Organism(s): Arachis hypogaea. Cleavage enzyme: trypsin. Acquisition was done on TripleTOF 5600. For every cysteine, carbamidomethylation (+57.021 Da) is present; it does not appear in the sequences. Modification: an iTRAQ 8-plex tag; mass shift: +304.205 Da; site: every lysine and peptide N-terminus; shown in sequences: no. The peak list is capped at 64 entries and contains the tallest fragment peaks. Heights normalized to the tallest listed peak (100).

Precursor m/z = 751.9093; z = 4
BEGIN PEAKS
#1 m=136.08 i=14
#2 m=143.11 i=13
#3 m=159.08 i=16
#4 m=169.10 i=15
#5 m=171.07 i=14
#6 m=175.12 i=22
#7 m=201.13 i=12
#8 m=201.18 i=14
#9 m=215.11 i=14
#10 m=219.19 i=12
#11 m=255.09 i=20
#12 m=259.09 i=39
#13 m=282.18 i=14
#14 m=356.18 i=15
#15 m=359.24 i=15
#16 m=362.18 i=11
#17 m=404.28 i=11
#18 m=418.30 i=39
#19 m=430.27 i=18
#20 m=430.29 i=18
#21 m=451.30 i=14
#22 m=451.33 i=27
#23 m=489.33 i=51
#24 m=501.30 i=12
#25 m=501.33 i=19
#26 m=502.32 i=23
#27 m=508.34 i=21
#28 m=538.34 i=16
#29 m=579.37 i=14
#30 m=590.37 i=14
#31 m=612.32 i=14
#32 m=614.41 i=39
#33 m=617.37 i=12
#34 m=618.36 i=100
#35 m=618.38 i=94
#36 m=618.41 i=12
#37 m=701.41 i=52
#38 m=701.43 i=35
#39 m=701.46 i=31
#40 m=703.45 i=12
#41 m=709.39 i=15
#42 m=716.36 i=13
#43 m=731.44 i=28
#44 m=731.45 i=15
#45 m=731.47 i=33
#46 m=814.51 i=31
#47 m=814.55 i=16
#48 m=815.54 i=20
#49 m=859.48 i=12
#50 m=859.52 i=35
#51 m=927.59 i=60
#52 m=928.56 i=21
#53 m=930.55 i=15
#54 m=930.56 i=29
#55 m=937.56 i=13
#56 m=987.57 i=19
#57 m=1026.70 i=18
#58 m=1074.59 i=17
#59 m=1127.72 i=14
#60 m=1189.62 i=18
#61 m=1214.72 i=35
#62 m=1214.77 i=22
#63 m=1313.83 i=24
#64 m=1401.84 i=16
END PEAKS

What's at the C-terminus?
Residue: arginine (R).

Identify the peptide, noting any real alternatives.
LAEIQAGSDGTEQSVSTVLLSLAAALR
Conf.: 0.99
Also possible: none

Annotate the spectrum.
175.12 (y1+), 359.24 (y3+), 430.27 (y4+), 614.41 (y6+), 701.43 (y7+), 814.51 (y8+), 927.59 (y9+), 1127.72 (y11+), 1313.83 (y13+), 418.30 (b1+), 489.33 (b2+), 618.38 (b3+), 731.45 (b4+), 859.52 (b5+), 930.55 (b6+), 987.57 (b7+), 1189.62 (b9+), 590.37 (a3+)